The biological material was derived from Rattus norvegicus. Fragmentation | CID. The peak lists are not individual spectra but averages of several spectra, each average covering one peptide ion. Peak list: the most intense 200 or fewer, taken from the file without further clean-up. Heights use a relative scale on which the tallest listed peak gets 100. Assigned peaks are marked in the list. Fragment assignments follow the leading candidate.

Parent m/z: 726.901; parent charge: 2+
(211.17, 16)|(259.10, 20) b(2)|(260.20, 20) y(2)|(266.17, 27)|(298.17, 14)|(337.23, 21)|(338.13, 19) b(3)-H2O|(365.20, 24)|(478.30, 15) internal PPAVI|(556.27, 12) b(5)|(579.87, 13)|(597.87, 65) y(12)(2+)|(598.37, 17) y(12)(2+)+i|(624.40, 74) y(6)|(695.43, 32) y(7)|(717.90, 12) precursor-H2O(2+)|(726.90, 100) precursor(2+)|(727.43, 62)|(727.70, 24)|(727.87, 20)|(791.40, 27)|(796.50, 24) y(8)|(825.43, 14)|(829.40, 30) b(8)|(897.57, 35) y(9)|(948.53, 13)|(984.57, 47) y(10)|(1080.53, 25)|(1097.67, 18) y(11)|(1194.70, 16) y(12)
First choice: EEPLSTTAPPAVIK
Chance of being right: 0.99
Chemical formula: C65H109N15O22; Theoretical neutral mass: 1451.7872 Da; Intensity explained: 65%; Bonds covered: 8 of 13; From protein: Protein bassoon (Bsn, O88778); Taxon: Rattus norvegicus; Stretches of unproven order: P9-V12, I13-K14